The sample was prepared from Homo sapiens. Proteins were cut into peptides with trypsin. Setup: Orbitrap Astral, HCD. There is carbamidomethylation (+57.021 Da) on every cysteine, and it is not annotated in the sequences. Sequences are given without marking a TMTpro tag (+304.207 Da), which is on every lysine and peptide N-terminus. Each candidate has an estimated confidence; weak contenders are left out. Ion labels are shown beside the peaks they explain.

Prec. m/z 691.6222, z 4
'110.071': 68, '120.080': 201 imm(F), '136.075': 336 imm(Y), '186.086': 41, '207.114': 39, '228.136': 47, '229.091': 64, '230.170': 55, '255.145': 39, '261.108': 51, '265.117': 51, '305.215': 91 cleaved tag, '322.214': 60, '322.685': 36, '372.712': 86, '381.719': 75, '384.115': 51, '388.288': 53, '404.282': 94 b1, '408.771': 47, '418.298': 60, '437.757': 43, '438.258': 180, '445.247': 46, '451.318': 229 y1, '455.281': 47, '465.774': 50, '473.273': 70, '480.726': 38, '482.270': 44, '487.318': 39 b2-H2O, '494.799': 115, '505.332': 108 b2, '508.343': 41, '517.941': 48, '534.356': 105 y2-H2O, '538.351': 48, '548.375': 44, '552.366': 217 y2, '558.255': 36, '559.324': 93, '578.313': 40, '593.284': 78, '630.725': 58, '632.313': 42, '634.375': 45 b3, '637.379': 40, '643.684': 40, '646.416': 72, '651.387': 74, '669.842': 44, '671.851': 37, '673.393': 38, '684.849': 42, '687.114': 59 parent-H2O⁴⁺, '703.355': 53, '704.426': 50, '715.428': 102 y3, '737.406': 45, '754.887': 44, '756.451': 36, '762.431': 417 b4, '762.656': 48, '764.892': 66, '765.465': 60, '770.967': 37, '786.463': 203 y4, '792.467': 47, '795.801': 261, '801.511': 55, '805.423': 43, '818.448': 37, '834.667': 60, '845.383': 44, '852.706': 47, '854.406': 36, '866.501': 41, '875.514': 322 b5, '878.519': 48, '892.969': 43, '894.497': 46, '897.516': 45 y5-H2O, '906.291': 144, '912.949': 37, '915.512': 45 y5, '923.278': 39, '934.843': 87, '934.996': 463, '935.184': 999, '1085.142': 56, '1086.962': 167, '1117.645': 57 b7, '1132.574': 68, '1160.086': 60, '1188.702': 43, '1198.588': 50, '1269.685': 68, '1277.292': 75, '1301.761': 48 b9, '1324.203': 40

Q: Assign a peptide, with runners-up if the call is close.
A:
* VTEQLIEAINNGDFEAYTK | near certain, 99%

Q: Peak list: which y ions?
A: y1, y2, y3, y4 and y5.

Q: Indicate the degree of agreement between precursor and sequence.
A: With a calculated m/z of 691.6229, the error comes to -1.0 ppm.

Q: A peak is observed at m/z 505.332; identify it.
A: m/z 505.332 is identified as b2, representing the first 2 residues (VT), charge 1+.